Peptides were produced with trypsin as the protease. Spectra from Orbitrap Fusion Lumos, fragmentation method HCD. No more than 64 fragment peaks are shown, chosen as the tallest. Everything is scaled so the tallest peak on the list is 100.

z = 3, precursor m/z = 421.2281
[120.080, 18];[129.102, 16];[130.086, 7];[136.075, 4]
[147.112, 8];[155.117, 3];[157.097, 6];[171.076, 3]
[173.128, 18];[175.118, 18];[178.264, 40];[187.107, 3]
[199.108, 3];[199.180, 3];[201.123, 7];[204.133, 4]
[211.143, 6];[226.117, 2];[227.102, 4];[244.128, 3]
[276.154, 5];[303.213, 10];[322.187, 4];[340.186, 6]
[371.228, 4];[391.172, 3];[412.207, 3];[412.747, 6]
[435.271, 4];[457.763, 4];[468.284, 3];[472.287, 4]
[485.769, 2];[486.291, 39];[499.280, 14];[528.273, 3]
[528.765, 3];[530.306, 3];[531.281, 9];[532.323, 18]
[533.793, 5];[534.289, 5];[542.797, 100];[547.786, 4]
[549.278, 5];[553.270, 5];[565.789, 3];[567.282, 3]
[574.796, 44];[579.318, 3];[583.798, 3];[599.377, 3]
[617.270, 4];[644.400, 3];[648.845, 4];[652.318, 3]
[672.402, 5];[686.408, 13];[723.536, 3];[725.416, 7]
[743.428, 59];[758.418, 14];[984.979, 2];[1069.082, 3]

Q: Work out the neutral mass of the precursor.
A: That works out to 1260.662 Da: (m/z − 1.00728) × 3.

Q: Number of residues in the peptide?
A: It has 10 residues.

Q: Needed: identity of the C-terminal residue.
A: Arginine (R).

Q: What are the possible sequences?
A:
1. LSM(ox)RPEPLFR (confidence 0.99)

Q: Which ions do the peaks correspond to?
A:
y1: 175.118
y2: 322.187
y3: 435.271
y4: 532.323
y6: 758.418
y7++: 457.763
y8++: 531.281
y9++: 574.796
b2: 201.123
y8-CH4SO++: 499.280
y9-CH4SO++: 542.797
y9-H2O++: 565.789
a2: 173.128
internal EPL: 340.186
internal SM(ox)R: 391.172
imm F: 120.080
Likely co-fragmented peptide: VGSLPLEK/2 at m/z 421.75, with y1 147.112, b2 157.097, b3 244.128, y2 276.154, y4 486.291, y5 599.377, y6 686.408, y7 743.428